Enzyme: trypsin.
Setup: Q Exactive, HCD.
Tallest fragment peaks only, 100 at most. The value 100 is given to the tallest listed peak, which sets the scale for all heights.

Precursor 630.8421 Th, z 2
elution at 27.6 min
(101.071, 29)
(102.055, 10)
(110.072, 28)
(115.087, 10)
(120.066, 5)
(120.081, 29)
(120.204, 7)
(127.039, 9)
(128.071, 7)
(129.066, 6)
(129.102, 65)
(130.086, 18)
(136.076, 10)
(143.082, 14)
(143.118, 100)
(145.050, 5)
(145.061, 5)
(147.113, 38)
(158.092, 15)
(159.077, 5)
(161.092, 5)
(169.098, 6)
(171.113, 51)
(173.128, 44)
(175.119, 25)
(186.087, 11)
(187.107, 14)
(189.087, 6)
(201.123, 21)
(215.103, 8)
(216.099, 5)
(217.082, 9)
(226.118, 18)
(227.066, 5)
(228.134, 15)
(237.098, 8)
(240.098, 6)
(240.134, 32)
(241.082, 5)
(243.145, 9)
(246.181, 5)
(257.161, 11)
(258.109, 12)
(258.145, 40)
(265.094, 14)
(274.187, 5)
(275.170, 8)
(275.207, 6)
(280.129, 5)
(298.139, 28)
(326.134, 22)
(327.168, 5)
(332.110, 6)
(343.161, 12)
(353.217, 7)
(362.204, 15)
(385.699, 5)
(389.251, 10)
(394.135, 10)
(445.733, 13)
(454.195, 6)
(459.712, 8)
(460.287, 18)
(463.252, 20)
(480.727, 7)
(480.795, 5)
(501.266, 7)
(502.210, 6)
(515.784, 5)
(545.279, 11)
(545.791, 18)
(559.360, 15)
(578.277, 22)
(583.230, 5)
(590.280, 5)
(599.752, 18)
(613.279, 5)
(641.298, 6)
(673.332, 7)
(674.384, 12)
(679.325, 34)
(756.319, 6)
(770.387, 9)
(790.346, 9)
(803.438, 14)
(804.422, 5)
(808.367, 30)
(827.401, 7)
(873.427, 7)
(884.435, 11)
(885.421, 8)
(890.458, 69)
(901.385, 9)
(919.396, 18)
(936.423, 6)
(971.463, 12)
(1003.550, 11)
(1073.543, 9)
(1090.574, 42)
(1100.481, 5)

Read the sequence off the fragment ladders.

Precursor neutral mass is 1259.670 Da (m/z 630.8421, charge state 2+).

y ladder, read from the C-terminal end, beginning with water plus a proton (19.018):
y1 147.113: +128.095 = K
y2 275.207: +128.094 = K
y3 389.251: +114.044 = N
y4 460.287: +71.036 = A
y5 559.360: +99.073 = V
y6 674.384: +115.024 = D
y8 890.458: +216.074 = tentatively C + L/I, or D + T, or E + S, order unknown
y9 1003.550: +113.092 = L/I
y10 1090.574: +87.024 = S
Subtracting the last y ion from MH+: 170.10 = tentatively A + V, or G + L/I, order unknown

The b ladder begins at 1.007 (a proton) and is read from the N-terminus:
b2 171.113: +170.106 = tentatively A + V, or G + L/I, order unknown
b3 258.145: +87.032 = S

From these steps alone: [170.106]SL[216.074]DVANKK. L is written for L/I.

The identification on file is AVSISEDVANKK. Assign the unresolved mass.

170.106 Da is AV, whose residues add up to 170.106.
216.074 Da is SE, whose residues add up to 216.075.
Its calculated mass is 1259.672 Da, and the precursor gives 1259.670.

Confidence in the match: 0.99
Peak labels: 102.055 = imm. E, 129.102 = y1-H2O, 130.086 = y1-NH3, 143.118 = a2, 147.113 = y1, 171.113 = b2, 240.134 = b3-H2O, 258.145 = b3, 275.207 = y2, 332.110 = internal SED, 353.217 = b4-H2O, 389.251 = y3, 445.733 = y8++, 460.287 = y4, 545.791 = y10++, 559.360 = y5, 674.384 = y6, 873.427 = y8-NH3, 890.458 = y8, 1003.550 = y9, 1073.543 = y10-NH3, 1090.574 = y10